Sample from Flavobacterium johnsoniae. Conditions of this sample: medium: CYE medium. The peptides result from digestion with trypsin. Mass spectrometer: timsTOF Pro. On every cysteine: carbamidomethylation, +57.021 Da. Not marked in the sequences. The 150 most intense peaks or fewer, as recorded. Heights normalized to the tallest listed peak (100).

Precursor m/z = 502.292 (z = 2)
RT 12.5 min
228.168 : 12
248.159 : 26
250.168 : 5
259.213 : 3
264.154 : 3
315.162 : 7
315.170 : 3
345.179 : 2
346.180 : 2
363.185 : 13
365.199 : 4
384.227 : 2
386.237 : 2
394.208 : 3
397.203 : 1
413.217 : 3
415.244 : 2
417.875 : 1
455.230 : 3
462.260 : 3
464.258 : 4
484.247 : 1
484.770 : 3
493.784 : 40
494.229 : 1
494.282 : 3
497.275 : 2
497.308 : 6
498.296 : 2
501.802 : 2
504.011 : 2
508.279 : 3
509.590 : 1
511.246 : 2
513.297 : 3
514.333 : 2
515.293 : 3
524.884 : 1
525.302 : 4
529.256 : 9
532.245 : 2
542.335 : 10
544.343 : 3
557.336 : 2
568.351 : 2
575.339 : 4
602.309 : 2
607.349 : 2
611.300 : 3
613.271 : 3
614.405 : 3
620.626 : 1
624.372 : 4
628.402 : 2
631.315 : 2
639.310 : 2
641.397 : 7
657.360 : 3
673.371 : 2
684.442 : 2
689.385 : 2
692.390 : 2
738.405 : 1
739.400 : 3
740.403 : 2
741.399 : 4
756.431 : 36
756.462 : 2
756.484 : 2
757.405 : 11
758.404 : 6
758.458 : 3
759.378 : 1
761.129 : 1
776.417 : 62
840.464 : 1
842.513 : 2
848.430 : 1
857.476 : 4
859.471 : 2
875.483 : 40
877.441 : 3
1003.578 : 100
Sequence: KVSNLVDTK 0.99
Mods: none
Chemical formula: C43H78N12O15
Calculated monoisotopic mass: 1002.5710 Da
Matched intensity: 70%
Backbone bonds with an ion: 8 of 8
Protein match: Dipeptidyl-peptidase-4 (SAMN05444388_101522, A0A1M5GQZ5)
Location: 74-82
Measured neutral mass: 1002.569 Da
Order not shown by the fragments: none
What each peak is: 248.16 y2; 363.19 y3; 462.26 y4; 575.34 y5; 689.39 y6; 776.42 y7; 875.48 y8; 228.17 b2; 542.34 b5; 641.40 b6; 756.43 b7; 857.48 b8; 345.18 y3-H2O; 557.34 y5-H2O; 759.38 y7-NH3; 525.30 b5-NH3; 624.37 b6-NH3; 738.41 b7-H2O; 739.40 b7-NH3; 514.33 a5; 493.78 precursor-NH3^2; 1003.58 precursor; 494.28 precursor-NH3^2 13C; 740.40 b7-NH3 13C